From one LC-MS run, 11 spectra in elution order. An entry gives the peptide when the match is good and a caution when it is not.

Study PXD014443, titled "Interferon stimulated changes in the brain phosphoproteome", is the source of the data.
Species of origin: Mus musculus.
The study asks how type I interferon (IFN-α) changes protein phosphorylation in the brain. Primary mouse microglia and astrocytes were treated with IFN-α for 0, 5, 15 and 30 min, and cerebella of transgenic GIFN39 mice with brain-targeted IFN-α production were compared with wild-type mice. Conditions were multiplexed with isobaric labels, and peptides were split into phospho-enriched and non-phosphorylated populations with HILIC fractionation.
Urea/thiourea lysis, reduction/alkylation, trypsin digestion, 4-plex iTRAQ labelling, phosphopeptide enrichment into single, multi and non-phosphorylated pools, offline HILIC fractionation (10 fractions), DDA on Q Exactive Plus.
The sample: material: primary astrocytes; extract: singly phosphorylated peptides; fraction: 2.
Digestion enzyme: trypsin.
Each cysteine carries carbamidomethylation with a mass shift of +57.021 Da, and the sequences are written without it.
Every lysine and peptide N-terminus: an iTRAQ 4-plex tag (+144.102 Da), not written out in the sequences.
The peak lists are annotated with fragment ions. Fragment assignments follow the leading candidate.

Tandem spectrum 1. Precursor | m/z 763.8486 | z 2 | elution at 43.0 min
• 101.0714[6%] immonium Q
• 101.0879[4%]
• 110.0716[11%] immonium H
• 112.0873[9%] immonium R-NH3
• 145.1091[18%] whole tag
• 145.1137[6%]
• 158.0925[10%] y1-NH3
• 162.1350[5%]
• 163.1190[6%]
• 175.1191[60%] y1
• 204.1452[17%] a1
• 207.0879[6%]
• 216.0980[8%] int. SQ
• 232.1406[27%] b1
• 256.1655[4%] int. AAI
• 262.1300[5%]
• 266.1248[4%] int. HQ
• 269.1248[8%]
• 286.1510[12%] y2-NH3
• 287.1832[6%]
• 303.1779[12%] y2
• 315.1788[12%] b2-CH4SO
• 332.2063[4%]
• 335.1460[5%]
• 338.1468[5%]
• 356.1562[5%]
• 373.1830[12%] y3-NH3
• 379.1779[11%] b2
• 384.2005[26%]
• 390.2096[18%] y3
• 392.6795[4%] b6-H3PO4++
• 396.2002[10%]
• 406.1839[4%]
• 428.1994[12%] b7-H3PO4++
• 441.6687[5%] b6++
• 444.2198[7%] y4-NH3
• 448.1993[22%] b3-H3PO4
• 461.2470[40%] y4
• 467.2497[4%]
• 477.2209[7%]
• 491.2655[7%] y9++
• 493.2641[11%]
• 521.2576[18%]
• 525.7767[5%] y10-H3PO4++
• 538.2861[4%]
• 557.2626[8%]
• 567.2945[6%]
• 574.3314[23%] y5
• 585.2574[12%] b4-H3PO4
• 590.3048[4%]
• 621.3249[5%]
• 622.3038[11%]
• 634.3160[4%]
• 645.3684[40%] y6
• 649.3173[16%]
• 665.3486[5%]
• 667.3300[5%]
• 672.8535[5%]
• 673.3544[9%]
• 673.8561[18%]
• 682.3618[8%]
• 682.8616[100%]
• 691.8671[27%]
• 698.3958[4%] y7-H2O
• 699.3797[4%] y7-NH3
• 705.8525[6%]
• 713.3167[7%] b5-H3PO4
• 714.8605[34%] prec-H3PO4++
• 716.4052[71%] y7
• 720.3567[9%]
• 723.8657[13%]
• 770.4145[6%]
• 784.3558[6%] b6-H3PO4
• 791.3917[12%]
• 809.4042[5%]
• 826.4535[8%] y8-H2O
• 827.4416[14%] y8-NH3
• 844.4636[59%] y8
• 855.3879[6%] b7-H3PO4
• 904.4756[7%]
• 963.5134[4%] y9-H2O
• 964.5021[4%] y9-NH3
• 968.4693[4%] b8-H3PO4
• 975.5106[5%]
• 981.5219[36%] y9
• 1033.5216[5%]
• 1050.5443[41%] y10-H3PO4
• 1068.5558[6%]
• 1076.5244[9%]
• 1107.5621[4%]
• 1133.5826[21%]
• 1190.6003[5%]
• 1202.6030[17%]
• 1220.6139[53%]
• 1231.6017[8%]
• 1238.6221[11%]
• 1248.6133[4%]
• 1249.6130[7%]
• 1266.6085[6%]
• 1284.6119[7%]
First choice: SM[+15.9949]S[+79.9663]HQAAIASQR
Confidence: 0.99
Molecular formula: C55[13C]3H100N20[15N]O23PS; Intensity explained: 55%; Bond coverage: 11 of 11; Neutral mass: 1525.683 Da

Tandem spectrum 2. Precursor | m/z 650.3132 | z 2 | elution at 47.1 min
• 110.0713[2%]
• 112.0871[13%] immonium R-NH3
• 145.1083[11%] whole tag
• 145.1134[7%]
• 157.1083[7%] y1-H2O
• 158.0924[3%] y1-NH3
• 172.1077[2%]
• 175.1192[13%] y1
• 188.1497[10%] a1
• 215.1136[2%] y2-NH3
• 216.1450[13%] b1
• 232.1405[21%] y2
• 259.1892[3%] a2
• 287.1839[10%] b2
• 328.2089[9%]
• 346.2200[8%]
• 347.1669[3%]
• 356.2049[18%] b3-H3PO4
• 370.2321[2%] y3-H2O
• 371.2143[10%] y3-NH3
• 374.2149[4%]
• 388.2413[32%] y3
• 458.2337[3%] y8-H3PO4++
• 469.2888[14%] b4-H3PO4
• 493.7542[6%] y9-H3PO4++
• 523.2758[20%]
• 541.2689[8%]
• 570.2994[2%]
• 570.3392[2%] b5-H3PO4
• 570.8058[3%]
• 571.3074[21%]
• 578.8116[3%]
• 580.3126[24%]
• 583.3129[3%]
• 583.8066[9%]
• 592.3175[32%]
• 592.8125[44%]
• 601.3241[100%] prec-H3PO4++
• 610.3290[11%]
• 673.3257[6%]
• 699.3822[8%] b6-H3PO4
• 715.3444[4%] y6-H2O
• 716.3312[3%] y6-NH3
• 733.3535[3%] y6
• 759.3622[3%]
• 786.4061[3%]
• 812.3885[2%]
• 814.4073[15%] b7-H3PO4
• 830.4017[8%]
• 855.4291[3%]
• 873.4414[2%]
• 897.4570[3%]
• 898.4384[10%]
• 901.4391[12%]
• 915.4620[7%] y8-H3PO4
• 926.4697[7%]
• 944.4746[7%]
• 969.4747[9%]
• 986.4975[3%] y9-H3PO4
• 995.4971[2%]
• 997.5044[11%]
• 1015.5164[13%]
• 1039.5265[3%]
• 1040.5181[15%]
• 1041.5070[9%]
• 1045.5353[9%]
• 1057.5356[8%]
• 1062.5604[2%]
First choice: AAS[+79.9663]LTEDRGR
Confidence: 0.98
Molecular formula: C46[13C]3H87N17[15N]O21P; Intensity explained: 48%; Bond coverage: 6 of 9; Neutral mass: 1298.612 Da

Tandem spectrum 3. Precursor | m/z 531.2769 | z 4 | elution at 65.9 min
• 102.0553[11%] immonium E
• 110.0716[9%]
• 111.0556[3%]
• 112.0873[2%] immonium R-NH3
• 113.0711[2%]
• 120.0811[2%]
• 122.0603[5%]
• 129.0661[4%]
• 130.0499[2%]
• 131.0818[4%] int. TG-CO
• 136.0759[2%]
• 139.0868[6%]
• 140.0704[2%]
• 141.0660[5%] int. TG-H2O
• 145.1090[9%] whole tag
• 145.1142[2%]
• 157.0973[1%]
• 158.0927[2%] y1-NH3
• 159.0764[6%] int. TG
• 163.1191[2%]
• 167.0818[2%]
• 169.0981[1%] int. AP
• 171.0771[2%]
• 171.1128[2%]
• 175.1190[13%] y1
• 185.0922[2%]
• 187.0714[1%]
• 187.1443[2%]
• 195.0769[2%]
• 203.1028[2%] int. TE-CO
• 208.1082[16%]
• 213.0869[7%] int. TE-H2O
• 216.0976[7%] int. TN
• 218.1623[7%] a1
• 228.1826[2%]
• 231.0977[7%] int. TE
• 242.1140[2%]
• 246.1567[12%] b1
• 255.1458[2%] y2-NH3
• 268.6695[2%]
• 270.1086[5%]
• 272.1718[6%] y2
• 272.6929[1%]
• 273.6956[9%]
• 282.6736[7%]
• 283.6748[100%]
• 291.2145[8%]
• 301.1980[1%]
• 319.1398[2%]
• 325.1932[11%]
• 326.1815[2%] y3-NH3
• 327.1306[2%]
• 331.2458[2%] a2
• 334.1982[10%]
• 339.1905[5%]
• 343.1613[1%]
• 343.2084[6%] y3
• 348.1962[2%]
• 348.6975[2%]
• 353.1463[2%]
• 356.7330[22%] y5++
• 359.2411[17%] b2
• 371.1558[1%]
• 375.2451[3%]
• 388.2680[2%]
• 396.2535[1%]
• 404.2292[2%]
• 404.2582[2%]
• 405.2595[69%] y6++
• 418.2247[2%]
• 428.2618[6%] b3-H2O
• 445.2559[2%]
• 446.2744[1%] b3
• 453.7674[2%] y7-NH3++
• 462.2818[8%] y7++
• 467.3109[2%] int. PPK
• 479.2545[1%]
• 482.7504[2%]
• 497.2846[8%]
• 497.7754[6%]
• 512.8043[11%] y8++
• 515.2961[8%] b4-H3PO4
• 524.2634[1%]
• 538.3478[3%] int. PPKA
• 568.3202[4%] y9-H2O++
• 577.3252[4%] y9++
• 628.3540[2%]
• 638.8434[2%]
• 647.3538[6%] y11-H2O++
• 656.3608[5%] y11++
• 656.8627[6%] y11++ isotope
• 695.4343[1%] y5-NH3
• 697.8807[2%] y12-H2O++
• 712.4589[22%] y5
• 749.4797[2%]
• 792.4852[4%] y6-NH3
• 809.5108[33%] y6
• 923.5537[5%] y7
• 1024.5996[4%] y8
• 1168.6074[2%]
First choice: TLSS[+79.9663]PTGTETNPPKAPR
Confidence: 0.55
Lower-ranked matches: TLSSPT[+79.9663]GTETNPPKAPR (0.25); TLSSPTGT[+79.9663]ETNPPKAPR (0.15)
Neutral mass: 2121.078 Da

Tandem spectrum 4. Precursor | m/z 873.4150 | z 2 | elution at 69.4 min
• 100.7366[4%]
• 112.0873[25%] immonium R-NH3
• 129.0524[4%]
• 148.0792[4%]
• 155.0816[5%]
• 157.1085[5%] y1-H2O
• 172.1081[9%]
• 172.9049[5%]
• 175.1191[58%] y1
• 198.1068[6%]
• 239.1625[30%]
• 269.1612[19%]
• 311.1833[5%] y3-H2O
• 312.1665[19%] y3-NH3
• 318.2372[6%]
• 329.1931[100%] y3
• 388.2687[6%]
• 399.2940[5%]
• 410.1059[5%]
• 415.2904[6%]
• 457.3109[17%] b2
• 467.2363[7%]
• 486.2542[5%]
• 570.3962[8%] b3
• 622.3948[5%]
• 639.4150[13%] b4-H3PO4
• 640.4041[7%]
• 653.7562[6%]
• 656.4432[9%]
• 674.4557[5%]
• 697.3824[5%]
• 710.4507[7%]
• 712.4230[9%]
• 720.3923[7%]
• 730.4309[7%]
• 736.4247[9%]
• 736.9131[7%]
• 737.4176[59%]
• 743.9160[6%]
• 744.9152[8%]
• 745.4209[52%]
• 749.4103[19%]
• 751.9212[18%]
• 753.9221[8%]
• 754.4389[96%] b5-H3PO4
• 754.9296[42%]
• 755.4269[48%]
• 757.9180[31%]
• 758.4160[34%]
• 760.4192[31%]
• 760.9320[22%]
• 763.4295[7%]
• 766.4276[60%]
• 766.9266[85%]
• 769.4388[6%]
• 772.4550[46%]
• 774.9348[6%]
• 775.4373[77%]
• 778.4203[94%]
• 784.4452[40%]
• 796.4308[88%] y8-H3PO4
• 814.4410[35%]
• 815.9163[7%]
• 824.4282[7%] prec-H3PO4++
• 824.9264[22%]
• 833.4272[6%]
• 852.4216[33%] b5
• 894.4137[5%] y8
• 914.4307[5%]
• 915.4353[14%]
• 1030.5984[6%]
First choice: RRIS[+79.9663]DPLTSS[+79.9663]PGR
Confidence: 0.85
Molecular formula: C63[13C]3H118N23[15N]O27P2; Intensity explained: 30%; Bond coverage: 5 of 12; Neutral mass: 1744.815 Da

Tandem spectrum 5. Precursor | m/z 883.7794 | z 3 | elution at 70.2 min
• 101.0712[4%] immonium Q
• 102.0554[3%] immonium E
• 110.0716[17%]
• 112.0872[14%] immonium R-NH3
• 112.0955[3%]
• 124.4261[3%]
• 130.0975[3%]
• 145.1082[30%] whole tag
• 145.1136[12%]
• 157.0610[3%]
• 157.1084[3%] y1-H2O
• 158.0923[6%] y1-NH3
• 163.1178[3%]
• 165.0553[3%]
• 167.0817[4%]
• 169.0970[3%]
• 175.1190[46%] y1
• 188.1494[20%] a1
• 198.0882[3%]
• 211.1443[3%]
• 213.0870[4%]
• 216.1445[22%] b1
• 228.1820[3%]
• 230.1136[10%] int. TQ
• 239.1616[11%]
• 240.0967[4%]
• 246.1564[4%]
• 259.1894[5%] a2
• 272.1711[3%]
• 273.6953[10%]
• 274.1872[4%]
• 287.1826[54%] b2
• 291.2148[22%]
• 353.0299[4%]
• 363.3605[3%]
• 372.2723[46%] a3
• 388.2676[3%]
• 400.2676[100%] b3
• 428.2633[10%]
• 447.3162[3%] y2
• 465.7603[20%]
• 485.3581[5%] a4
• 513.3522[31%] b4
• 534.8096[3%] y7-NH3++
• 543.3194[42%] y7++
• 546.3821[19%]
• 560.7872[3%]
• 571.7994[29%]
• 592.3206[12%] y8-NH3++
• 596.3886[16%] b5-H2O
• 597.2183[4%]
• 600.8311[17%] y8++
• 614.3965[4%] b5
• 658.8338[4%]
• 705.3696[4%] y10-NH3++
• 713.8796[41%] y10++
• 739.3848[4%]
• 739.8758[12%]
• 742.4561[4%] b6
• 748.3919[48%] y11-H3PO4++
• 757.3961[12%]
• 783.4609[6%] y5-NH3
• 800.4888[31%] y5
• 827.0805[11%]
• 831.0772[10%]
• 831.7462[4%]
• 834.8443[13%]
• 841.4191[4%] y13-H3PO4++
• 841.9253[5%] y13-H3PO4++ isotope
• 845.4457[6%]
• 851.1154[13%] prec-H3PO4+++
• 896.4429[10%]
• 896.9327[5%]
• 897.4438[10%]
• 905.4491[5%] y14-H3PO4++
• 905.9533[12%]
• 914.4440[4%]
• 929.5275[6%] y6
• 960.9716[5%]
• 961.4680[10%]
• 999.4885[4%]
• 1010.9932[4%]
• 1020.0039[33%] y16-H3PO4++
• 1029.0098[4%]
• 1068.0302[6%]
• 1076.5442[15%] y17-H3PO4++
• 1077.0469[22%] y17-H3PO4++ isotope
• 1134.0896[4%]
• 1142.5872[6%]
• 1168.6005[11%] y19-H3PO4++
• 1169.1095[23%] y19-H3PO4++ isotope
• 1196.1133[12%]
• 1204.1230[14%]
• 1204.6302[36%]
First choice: AALLTQQADS[+79.9663]PEDREPQQKR
Confidence: 0.99
Molecular formula: C102[13C]6H182N33[15N]2O40P; Intensity explained: 64%; Bond coverage: 13 of 19; Neutral mass: 2648.316 Da

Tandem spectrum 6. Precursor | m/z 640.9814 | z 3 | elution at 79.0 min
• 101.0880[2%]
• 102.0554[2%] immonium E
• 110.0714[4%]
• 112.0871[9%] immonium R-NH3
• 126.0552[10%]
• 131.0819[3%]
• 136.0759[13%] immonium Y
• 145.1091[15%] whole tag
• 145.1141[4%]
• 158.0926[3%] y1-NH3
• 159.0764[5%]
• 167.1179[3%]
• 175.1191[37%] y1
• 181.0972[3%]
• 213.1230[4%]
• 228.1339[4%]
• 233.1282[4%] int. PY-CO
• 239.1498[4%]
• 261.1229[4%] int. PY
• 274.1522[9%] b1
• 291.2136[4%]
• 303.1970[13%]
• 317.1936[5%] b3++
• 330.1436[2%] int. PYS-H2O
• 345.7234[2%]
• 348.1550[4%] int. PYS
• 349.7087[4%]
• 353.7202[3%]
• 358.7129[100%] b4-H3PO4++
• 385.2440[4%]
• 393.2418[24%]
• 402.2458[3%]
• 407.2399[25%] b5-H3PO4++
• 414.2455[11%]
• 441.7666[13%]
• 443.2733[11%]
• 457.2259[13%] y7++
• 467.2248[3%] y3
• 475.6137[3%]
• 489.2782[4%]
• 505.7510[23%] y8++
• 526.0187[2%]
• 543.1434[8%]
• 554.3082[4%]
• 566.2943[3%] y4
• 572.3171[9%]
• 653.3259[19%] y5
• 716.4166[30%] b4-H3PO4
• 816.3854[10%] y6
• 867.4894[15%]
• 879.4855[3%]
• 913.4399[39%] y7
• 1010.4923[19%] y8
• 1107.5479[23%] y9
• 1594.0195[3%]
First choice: ESKT[+79.9663]PPPYSVYER
Confidence: 0.98
Molecular formula: C78[13C]6H130N19[15N]2O28P; Intensity explained: 69%; Bond coverage: 10 of 12; Neutral mass: 1919.922 Da

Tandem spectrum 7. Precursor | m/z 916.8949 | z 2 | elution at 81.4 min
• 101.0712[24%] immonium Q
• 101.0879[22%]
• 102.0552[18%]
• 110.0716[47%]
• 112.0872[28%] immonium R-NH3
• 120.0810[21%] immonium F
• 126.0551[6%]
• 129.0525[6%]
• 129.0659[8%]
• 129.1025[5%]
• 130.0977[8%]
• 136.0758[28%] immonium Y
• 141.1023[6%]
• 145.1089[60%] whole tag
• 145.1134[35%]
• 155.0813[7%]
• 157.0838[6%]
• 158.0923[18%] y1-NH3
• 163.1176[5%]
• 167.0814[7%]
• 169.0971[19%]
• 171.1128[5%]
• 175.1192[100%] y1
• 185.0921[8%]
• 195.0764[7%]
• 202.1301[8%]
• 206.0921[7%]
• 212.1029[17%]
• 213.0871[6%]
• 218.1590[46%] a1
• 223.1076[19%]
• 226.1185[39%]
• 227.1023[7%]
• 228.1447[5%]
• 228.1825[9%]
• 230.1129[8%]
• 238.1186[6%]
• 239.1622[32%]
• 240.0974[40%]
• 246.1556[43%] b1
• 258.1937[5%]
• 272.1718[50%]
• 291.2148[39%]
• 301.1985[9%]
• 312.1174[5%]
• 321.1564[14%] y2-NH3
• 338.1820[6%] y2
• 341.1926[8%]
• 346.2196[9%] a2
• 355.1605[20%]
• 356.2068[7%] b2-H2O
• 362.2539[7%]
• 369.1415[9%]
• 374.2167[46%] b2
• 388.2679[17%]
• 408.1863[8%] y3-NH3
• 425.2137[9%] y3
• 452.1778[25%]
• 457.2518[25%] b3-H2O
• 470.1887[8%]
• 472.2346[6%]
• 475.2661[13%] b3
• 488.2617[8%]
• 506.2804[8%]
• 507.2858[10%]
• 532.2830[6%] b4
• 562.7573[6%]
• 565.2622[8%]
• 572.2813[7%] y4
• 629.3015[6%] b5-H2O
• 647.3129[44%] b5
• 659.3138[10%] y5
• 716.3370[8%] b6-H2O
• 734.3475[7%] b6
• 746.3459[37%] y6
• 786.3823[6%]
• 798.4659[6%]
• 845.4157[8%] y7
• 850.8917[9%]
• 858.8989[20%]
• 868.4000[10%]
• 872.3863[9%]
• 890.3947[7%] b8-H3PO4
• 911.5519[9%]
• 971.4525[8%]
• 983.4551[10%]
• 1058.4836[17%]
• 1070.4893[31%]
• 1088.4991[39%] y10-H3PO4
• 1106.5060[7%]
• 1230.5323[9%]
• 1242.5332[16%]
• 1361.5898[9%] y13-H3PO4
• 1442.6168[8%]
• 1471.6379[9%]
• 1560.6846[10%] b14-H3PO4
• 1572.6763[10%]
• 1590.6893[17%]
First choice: TQTGDSS[+79.9663]SVSSFSYR
Confidence: 0.55
Lower-ranked matches: TQTGDSSS[+79.9663]VSSFSYR (0.35); TQTGDS[+79.9663]SSVSSFSYR (0.05)
Neutral mass: 1831.775 Da

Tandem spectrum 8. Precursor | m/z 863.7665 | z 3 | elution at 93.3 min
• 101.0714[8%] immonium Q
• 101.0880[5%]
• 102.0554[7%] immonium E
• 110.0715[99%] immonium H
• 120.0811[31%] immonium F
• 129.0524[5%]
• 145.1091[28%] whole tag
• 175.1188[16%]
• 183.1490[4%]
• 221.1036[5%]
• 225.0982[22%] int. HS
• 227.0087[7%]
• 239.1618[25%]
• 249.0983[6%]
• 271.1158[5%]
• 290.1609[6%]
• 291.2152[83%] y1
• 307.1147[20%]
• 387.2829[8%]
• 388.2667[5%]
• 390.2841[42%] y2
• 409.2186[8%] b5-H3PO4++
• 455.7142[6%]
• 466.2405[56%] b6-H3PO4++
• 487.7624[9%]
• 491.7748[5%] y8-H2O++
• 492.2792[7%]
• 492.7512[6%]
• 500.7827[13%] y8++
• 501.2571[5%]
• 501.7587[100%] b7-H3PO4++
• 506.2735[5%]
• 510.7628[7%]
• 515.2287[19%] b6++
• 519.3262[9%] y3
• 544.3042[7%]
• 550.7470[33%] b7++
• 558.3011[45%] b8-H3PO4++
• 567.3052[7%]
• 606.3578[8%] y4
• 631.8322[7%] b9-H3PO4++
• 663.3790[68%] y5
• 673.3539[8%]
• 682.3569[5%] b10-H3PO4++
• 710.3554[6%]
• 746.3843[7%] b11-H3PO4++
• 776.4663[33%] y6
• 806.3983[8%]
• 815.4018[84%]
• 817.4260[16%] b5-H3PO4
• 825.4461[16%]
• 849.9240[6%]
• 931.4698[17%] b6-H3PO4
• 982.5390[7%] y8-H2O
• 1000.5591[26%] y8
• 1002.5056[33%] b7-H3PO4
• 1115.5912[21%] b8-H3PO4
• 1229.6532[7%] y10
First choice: S[+79.9663]KSEDNALFTQHSLGSEVK
Confidence: 0.85
Lower-ranked matches: SKS[+79.9663]EDNALFTQHSLGSEVK (0.15)
Molecular formula: C100[13C]9H178N28[15N]3O39P; Intensity explained: 74%; Bond coverage: 10 of 18; Neutral mass: 2588.278 Da

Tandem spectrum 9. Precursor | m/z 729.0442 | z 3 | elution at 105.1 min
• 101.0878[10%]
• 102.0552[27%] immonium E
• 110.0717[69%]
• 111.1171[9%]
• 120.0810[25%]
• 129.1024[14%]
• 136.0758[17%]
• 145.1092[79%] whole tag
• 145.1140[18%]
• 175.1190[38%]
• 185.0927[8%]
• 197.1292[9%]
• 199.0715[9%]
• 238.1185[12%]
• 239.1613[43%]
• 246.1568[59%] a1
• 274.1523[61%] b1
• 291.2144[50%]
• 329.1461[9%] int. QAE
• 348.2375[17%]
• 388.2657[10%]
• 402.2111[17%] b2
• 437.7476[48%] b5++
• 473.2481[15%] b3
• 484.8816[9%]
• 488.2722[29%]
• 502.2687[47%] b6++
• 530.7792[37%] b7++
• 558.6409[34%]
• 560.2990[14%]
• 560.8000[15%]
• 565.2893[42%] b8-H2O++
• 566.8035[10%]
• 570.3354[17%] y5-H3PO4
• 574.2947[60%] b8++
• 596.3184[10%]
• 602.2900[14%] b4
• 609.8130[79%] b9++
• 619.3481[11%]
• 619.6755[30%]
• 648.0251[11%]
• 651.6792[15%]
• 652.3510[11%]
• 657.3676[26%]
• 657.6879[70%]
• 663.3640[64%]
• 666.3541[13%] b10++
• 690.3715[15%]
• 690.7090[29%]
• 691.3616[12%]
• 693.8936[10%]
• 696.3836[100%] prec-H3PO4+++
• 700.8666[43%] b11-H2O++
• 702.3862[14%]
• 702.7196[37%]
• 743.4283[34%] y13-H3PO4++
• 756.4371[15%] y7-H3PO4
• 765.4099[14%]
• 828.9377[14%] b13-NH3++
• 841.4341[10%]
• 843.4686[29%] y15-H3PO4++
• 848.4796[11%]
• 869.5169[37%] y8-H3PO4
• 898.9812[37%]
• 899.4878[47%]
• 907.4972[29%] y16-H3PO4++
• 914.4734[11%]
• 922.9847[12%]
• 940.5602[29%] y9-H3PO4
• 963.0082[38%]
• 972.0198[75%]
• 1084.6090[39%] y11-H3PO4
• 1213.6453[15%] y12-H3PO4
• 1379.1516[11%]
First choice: EQAEKEGSALSVRIS[+79.9663]NV
Confidence: 0.75
Lower-ranked matches: EQAEKEGSALS[+79.9663]VRISNV (0.20)
Neutral mass: 2184.111 Da

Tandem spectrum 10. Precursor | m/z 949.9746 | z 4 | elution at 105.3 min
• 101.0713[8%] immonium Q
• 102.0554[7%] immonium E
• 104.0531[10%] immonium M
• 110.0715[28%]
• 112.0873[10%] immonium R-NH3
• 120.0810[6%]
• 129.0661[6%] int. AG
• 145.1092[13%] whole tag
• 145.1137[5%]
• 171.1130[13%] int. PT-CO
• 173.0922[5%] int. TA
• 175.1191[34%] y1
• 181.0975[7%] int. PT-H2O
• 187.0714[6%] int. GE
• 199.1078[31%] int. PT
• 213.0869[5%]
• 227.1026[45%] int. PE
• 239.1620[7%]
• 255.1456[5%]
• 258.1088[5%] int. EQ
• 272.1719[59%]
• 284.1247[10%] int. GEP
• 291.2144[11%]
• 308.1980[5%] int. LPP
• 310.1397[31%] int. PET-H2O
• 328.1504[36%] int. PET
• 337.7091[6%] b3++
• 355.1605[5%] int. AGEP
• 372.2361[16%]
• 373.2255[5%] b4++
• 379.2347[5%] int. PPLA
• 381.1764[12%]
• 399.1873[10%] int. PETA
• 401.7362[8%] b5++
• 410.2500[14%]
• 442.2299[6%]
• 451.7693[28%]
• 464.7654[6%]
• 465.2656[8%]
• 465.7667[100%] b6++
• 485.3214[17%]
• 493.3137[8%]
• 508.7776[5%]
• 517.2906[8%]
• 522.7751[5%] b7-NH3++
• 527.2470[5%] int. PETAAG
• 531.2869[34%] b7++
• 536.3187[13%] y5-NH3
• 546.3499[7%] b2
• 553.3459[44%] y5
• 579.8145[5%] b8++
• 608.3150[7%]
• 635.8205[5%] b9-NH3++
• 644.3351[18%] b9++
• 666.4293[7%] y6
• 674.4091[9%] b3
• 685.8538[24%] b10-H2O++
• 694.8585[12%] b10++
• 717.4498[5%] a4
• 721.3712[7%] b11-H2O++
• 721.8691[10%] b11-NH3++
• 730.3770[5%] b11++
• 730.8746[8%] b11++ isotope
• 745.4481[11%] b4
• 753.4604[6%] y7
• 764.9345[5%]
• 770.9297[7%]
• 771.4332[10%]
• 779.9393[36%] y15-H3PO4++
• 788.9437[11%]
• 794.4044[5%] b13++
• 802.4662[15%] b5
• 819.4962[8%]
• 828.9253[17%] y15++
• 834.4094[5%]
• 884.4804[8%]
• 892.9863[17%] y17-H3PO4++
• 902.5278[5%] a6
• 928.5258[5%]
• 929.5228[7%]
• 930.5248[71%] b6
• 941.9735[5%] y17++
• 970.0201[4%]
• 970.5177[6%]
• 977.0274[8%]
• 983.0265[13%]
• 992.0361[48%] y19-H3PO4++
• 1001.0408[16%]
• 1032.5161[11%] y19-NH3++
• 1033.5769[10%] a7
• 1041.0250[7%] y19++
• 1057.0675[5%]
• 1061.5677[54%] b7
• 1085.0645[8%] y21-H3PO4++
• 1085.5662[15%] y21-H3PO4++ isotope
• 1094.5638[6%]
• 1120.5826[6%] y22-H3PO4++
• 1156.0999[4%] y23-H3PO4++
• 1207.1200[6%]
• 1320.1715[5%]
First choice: KEQAGQMPETAAGEPTPEPPRTSS[+79.9663]PTSLPPLAR
Confidence: 0.55
Lower-ranked matches: KEQAGQMPETAAGEPTPEPPRTSSPT[+79.9663]SLPPLAR (0.20); KEQAGQMPETAAGEPTPEPPRTS[+79.9663]SPTSLPPLAR (0.10); KEQAGQMPETAAGEPTPEPPRT[+79.9663]SSPTSLPPLAR (0.05)
Neutral mass: 3795.869 Da

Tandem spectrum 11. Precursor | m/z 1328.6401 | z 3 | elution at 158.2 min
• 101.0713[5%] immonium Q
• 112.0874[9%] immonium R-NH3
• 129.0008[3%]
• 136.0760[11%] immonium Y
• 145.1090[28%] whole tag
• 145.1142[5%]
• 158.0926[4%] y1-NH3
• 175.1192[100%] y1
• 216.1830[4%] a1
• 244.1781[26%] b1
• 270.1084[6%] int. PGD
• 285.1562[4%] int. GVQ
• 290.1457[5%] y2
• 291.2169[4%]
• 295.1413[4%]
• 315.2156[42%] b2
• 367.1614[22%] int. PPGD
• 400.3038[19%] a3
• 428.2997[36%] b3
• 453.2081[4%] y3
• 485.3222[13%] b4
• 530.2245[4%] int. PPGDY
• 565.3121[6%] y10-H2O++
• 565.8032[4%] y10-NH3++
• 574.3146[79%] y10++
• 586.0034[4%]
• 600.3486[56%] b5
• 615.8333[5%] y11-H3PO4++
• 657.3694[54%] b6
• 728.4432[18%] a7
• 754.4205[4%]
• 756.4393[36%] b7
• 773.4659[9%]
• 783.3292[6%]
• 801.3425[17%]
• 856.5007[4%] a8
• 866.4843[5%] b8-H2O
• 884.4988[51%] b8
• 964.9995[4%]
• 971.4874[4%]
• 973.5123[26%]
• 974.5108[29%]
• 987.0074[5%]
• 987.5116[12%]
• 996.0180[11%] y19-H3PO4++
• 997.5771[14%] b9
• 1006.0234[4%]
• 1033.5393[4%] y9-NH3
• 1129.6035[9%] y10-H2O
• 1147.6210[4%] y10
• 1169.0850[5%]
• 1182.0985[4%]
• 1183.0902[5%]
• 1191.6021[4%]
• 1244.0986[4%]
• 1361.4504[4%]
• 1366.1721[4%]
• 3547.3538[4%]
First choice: VALGDGVQLPPGDYSTT[+79.9663]PGGTLFSTT[+79.9663]PGGTRIIYDR
Confidence: 0.40
Lower-ranked matches: VALGDGVQLPPGDYS[+79.9663]TTPGGTLFSTT[+79.9663]PGGTRIIYDR (0.15); VALGDGVQLPPGDY[+79.9663]STTPGGTLFSTT[+79.9663]PGGTRIIYDR (0.15); VALGDGVQLPPGDYST[+79.9663]TPGGTLFSTT[+79.9663]PGGTRIIYDR (0.10)
Neutral mass: 3982.898 Da